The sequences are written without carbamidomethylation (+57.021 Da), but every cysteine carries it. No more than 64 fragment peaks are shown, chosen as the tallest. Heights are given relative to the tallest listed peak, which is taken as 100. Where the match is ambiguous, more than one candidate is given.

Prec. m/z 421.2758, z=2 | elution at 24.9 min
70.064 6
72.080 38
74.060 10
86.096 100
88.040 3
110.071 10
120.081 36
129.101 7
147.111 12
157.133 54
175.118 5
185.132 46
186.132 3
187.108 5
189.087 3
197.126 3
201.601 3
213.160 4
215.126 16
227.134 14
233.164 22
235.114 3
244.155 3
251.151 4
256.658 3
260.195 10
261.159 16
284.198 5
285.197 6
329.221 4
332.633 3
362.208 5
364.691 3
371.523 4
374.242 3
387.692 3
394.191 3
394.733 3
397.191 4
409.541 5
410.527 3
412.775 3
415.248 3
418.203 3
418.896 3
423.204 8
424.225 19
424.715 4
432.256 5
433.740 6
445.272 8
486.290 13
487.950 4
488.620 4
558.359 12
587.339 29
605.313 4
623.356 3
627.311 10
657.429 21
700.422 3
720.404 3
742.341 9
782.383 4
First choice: AIVIALNK
How sure: 99%
Molecular formula: C39H72N10O10; Precursor mass error: -7.4 ppm; Intensity explained: 48%; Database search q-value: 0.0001; Taxon: Pseudomonas taiwanensis; Order taken from the database: A1-I2
Marked peaks:
imm. V: 72.08
imm. L/I: 86.10
y1: 147.11
a2: 157.13
b2: 185.13
int(IV): 213.16
y2: 261.16
b3: 284.20
y6++: 329.22
y3: 374.24
y4: 445.27
y5: 558.36
y6: 657.43

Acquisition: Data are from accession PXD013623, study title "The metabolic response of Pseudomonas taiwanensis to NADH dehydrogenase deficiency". In terms of species, the sample is from Pseudomonas taiwanensis. Protease for the digest: trypsin. For these measurements the instrument was 6550 iFunnel Q-TOF LC/MS.